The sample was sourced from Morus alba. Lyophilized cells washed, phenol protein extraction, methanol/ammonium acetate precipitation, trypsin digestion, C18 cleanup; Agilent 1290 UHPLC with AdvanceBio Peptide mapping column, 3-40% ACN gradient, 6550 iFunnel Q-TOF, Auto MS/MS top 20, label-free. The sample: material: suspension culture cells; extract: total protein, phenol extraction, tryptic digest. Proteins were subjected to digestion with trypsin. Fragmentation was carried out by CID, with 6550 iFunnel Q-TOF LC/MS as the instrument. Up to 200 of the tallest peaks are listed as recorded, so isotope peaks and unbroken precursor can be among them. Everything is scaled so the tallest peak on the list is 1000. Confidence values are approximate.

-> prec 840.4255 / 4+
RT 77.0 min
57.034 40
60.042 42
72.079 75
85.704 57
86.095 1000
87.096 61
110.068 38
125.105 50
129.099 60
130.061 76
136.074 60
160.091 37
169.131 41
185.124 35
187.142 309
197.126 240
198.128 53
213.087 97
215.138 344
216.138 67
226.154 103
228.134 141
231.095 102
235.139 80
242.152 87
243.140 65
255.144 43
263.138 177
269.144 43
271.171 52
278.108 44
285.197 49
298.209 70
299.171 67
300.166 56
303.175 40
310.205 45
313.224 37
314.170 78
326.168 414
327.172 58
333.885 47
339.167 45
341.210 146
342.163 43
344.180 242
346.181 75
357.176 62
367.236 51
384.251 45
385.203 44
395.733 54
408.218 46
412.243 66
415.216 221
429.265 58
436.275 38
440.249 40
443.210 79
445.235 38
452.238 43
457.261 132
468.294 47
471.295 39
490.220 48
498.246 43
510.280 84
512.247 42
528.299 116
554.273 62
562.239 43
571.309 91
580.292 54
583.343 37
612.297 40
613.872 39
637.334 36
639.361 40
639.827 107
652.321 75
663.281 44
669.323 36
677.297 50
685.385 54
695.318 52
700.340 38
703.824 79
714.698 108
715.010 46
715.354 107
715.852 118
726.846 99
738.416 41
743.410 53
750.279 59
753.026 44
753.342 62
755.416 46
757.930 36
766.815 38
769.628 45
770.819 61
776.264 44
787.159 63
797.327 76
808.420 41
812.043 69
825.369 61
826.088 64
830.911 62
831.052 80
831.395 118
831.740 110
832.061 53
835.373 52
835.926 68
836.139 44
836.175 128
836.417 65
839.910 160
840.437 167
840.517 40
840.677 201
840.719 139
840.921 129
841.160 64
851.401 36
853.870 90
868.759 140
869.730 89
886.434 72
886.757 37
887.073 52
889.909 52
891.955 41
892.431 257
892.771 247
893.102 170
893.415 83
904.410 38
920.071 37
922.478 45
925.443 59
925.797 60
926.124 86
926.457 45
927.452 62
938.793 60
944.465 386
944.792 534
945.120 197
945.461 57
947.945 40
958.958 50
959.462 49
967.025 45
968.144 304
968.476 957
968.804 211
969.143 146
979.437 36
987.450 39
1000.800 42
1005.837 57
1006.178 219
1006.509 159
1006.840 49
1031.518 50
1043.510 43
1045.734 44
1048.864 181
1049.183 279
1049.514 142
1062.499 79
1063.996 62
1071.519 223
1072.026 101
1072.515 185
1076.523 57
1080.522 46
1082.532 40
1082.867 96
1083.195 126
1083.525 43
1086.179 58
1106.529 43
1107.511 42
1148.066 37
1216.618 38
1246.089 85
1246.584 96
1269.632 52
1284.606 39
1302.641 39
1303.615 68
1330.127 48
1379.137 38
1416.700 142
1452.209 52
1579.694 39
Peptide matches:
1) ITEIAGVALSFDPKPIQGDWNGAGAHTNYSTK: 90%
Mods: none
Elemental formula: C150H228N40O48
Mass error: +3.0 ppm
Matched intensity: 51%
Bonds covered: 18 of 31
Source protein: Glutamine synthetase (L484_001109, W9SNP7)
Order taken from the database: S10-F11, P13-K14, P15-I16, Q17-D19, W20-N21, G22-H26, Y29-K32
Matched peaks:
- immonium V, 72.079
- immonium L/I, 86.095
- immonium H, 110.068
- immonium Y, 136.074
- a2+, 187.142
- b2-H2O+, 197.126
- b2-H2O+ iso1, 198.128
- internal-DP, 213.087
- b2+, 215.138
- internal-PK, 226.154
- internal-AGV, 228.134
- internal-TE, 231.095
- internal-IQG, 299.171
- internal-EIA, 314.170
- b3-H2O+, 326.168
- b3-H2O+ iso1, 327.172
- b3+, 344.180
- y6++, 357.176
- internal-TEIA, 415.216
- b4+, 457.261
- y4+, 498.246
- b5+, 528.299
- y5+, 612.297
- y13-NH3++, 695.318
- y13++, 703.824
- y21+++, 753.026
- b8+, 755.416
- y23+++, 831.052
- precursor-H2O++++, 835.926
- precursor-NH3++++, 836.175
- y16++, 853.870
- y24+++, 868.759
- y25+++, 892.431
- y25+++ iso1, 892.771
- y25+++ iso2, 893.102
- y8-NH3+, 904.410
- y26+++, 925.443
- y27+++, 944.465
- y27+++ iso1, 944.792
- y27+++ iso2, 945.120
- y27+++ iso3, 945.461
- y18++, 958.958
- y18++ iso1, 959.462
- y28+++, 968.144
- y28+++ iso1, 968.476
- y28+++ iso2, 968.804
- y28+++ iso3, 969.143
- y29+++, 1005.837
- y30+++, 1048.864
- y20-H2O++, 1062.499
- y20++, 1071.519
- y20++ iso1, 1072.026
- y31+++, 1082.532
- y31+++ iso1, 1082.867
- y31+++ iso2, 1083.195
- y31+++ iso3, 1083.525
- y11+, 1106.529
- y23++, 1246.089
- y23++ iso1, 1246.584
- y24++, 1302.641
- y26-NH3++, 1379.137